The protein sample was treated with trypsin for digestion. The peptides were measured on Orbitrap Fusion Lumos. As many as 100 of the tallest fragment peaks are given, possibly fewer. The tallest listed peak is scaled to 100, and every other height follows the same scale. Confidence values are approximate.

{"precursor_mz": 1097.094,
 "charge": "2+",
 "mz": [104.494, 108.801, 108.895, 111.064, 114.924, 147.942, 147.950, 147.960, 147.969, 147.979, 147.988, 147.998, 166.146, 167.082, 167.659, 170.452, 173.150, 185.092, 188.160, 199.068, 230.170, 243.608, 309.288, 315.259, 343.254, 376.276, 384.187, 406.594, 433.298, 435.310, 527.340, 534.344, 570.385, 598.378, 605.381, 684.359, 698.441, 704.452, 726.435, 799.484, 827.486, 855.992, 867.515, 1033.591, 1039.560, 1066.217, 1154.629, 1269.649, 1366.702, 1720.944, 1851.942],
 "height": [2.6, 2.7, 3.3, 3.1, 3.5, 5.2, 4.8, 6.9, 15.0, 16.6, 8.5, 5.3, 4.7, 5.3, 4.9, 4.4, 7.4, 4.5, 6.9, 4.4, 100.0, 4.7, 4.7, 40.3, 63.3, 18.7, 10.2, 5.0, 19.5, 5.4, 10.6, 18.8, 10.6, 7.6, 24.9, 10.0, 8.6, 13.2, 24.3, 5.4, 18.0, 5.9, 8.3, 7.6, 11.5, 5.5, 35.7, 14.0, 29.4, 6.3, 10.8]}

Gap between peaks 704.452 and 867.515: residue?
The spacing of 163.063 matches tyrosine (Y), whose residue mass is 163.063.

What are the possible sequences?
(tmt)-LPSAQTPN(deam)GTEYVATGK(tmt) (confidence 0.99)

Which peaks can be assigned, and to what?
- 376.276: y1
- 433.298: y2
- 534.344: y3
- 605.381: y4
- 704.452: y5
- 867.515: y6
- 1154.629: y9
- 1269.649: y10
- 1366.702: y11
- 343.254: b1
- 527.340: b3
- 598.378: b4
- 726.435: b5
- 827.486: b6
- 1039.560: b8
- 315.259: a1
- 570.385: a4
- 698.441: a5
- 799.484: a6
- 167.082: PS-H2O internal
- 185.092: PS internal
- 384.187: PSAQ internal
- 230.170: whole tag

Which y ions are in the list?
y1, y2, y3, y4, y5, y6, y9, y10 and y11.